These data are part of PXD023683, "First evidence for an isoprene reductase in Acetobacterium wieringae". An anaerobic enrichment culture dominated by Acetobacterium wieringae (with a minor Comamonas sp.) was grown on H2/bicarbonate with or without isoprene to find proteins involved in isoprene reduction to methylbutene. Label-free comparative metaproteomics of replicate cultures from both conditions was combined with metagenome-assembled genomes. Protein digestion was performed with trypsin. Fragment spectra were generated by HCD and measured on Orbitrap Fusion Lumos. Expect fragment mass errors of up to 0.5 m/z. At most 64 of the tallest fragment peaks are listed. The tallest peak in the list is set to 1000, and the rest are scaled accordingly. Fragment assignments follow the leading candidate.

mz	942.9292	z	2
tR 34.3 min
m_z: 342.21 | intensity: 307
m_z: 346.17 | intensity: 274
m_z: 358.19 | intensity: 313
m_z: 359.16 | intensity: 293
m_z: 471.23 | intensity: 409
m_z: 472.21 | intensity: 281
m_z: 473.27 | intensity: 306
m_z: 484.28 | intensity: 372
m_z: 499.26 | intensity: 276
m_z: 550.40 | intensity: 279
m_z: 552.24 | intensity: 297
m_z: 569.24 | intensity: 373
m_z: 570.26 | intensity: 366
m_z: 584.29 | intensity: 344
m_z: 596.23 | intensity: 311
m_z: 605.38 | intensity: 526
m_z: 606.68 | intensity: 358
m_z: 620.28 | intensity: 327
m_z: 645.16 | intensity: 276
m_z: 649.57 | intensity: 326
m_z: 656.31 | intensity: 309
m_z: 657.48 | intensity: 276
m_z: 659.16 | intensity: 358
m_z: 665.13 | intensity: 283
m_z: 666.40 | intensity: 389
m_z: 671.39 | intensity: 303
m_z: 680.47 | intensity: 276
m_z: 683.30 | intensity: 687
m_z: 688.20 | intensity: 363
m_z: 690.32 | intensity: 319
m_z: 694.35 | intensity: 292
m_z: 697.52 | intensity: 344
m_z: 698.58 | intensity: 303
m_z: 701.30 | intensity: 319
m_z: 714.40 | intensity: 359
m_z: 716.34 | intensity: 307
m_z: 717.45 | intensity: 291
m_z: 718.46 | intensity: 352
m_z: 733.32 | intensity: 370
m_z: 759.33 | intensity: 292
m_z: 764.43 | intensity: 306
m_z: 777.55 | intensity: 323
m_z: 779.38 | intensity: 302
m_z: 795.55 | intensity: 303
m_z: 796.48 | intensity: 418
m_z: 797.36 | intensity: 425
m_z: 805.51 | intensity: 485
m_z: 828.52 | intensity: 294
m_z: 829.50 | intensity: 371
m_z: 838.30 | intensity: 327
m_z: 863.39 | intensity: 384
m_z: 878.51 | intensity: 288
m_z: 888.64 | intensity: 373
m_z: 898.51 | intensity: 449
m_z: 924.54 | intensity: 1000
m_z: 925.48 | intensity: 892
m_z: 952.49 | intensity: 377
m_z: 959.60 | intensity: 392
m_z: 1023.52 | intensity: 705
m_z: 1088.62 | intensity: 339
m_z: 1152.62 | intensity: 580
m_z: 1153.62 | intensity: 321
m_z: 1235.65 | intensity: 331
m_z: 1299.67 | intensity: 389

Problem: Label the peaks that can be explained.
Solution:
- y5, 605.38
- y6, 718.46
- y7, 805.51
- y8, 952.49
- y9, 1023.52
- y10, 1152.62
- y11, 1299.67
- y13++, 764.43
- b3, 358.19
- b4, 472.21
- b6, 733.32
- b5-NH3, 569.24
- b6-NH3, 716.34
- y10 isotope, 1153.62

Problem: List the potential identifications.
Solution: LDENNFEAM[Oxidation]SLTDEIK, 99%